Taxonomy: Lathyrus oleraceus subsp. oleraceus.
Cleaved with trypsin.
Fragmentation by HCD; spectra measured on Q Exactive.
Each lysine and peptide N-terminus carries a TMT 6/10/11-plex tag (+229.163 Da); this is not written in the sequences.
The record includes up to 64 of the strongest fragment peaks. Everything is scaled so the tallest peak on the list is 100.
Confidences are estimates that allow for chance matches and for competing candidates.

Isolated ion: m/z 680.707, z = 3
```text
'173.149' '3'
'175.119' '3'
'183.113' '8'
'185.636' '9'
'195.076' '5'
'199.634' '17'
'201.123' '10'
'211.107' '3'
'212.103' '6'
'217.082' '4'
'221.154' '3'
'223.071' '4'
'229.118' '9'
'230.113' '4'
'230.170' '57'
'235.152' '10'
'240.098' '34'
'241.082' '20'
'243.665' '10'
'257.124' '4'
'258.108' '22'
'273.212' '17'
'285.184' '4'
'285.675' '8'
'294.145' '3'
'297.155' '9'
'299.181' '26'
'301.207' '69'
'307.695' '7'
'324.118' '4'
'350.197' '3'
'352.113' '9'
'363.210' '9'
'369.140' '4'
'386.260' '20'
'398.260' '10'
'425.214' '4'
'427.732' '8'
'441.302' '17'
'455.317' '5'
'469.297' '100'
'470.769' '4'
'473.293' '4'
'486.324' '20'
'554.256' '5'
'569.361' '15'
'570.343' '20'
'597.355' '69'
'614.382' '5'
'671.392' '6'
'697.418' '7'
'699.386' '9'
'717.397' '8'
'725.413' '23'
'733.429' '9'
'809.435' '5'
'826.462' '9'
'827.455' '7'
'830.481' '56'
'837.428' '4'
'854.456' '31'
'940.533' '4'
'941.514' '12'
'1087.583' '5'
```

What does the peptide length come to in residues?
14 amino acid residues.

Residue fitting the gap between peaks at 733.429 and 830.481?
The difference is 97.052, which corresponds to proline (P), residue mass 97.053.

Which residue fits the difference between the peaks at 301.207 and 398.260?
That is a gap of 97.053, so it matches proline (P) (residue mass 97.053).

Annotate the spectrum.
int(EV-CO) (201.12), int(EV-H2O) (211.11), int(EV) (229.12), int(QE-CO) (230.11), tag ion (230.17), int(QE-H2O) (240.10), int(QQ) (257.12), int(QE) (258.11), a1 (273.21), int(PAQ) (297.16), b1 (301.21), b2 (398.26), int(PAQQ) (425.21), a3 (441.30), int(PK) (455.32), b3 (469.30), y6-H2O++ (470.77), int(KD) (473.29), int(PAQQE) (554.26), a4 (569.36), int(PKD) (570.34), b4 (597.36), a5 (697.42), int(PKDE) (699.39), b5 (725.41), y4 (733.43), a6 (826.46), y5 (830.48), b6-NH3 (837.43), b6 (854.46), y6-H2O (940.53), y6-NH3 (941.51), y7 (1087.58)

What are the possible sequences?
APAQQEVEQPKDEL
Posterior probability: 0.99
Competing matches: n/a